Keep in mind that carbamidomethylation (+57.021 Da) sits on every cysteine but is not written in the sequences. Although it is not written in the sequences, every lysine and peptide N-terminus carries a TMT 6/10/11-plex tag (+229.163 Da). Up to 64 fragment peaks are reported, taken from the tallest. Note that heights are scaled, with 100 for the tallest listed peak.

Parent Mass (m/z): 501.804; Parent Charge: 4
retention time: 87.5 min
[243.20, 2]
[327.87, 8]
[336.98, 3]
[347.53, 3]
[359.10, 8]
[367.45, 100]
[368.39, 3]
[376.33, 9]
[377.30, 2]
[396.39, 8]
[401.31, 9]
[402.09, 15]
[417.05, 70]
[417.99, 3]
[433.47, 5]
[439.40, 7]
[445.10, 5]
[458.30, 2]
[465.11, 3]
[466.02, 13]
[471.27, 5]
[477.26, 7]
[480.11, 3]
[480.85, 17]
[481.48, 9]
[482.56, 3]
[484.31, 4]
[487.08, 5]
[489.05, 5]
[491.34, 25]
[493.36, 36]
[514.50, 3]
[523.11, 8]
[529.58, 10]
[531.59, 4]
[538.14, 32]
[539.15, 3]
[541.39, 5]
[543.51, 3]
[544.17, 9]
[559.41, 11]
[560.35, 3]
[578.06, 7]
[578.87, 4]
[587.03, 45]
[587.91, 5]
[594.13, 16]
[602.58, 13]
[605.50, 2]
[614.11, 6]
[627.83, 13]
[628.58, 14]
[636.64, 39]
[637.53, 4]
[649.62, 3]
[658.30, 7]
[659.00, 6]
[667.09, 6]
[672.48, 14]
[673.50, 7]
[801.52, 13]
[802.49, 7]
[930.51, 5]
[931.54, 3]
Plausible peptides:
#1 DLTLEENQVKK [0.99]
Modified residues: only the fixed ones; Calculated mass: 2003.1871 Da; Cleavages seen: 9 of 10; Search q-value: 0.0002; Protein: Structural maintenance of chromosomes protein 1A (SMC1A, Q14683); Precursor neutral mass: 2003.187 Da
Peaks accounted for: y1 (376.33), y2(2+) (367.45), y3(2+) (417.05), y4(2+) (480.85), y5(2+) (538.14), y6(2+) (602.58), y6(3+) (402.09), y7(2+) (667.09), b2 (458.30), b3 (559.41), b4 (672.48), b5 (801.52), b5(2+) (401.31), b6 (930.51), b6(2+) (466.02), b8(2+) (587.03), b9(2+) (636.64), b3-H2O (541.39), y5(3+) or y1-NH3 (359.10), y1+i (377.30), b3+i (560.35), b4+i (673.50), b5+i (802.49), b6+i (931.54)

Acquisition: The sample is from Homo sapiens. Proteolytic enzyme: trypsin. Peptides were fragmented with CID and the spectra were recorded on Orbitrap Fusion Lumos. Fragments were measured at unit resolution, so match them within 0.5 m/z.